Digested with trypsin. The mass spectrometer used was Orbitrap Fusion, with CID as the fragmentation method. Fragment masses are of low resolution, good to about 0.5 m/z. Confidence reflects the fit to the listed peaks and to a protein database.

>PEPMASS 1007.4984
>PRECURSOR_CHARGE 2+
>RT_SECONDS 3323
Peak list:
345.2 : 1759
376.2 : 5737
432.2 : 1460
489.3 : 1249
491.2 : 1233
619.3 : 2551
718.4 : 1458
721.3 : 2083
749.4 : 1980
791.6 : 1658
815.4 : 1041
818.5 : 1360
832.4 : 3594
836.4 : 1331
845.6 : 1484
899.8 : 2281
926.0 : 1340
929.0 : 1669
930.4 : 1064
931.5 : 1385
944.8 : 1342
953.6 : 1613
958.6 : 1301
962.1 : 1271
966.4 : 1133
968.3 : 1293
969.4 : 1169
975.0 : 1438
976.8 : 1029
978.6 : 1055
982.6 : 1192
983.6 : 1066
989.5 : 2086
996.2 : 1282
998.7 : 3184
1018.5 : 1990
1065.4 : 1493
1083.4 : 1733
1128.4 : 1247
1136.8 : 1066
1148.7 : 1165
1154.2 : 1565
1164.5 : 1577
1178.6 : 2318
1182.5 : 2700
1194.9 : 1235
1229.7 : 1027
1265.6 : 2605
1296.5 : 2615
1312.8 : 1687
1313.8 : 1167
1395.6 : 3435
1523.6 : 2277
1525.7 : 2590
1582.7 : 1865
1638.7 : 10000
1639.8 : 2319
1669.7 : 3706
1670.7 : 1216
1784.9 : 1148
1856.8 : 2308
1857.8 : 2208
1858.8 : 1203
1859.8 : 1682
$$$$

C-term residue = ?
Lysine [K].

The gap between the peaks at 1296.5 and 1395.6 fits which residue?
Spacing 99.1 -> valine (V), residue mass 99.1.

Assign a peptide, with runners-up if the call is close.
1. (tmt)-DSGPYSC(cam)SVNVQDK(tmt) [99%]

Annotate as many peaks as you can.
- 345.2: b1
- 376.2: y1
- 432.2: b2
- 489.3: b3
- 491.2: y2
- 619.3: y3
- 718.4: y4
- 721.3: a5
- 749.4: b5
- 815.4: y5-NH3
- 818.5: b6-H2O
- 832.4: y5
- 836.4: b6
- 931.5: y6
- 998.7: prec-H2O 2+
- 1018.5: y7
- 1065.4: b8-H2O
- 1083.4: b8
- 1164.5: b9-H2O
- 1178.6: y8
- 1182.5: b9
- 1265.6: y9
- 1296.5: b10
- 1395.6: b11
- 1523.6: b12
- 1525.7: y11
- 1582.7: y12
- 1638.7: b13
- 1639.8: b13 M+1
- 1669.7: y13
- 1670.7: y13 M+1

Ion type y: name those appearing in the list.
y1, y2, y3, y4, y5, y6, y7, y8, y9, y11, y12 and y13.

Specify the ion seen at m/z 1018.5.
The identity of the m/z 1018.5 peak is y7: the last 7 residues (SVNVQDK), charge 1+.

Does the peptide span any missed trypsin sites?
No.